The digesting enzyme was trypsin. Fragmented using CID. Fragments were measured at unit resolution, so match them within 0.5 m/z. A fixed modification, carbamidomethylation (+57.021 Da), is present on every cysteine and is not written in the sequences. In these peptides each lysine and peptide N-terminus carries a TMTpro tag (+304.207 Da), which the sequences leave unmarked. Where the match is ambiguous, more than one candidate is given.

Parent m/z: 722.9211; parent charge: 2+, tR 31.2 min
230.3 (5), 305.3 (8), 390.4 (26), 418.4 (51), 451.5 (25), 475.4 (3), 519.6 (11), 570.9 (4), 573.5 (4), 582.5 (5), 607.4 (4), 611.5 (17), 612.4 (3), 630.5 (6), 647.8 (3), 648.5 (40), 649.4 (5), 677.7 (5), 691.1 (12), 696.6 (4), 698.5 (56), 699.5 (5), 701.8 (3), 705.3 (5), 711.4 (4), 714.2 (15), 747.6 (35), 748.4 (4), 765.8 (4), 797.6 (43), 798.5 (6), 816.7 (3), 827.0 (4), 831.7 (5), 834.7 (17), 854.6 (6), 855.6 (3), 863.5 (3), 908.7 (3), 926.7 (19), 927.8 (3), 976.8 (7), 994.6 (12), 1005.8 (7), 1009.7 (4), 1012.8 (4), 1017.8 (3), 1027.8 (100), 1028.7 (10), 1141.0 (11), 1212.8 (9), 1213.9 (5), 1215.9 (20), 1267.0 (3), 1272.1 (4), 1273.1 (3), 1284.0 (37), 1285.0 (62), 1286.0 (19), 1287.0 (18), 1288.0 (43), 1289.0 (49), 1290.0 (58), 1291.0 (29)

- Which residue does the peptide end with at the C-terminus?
  Lysine, written K.

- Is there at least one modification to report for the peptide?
  Negative.

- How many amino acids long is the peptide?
  Peptide length = 7 residues.

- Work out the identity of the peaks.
  y1: 451.5
y2: 611.5
y3: 698.5
y4: 797.6
y5: 926.7
y6: 1027.8
b1: 418.4
b2: 519.6
b3: 648.5
b4: 747.6
b5: 834.7
b6: 994.6
y5-H2O: 908.7
y6-H2O: 1009.7
b3-H2O: 630.5
b5-H2O: 816.7
a1: 390.4
p-H2O++: 714.2
y2 isotope: 612.4
b3 isotope: 649.4
y3 isotope: 699.5
y4 isotope: 798.5
y5 isotope: 927.8
y6 isotope: 1028.7

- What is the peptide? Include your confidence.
  ITEVSCK
Probability correct: 99%
Not ruled out: none in contention

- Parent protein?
  Proliferation marker protein Ki-67 (MKI67, P46013), residues 1976 to 1982.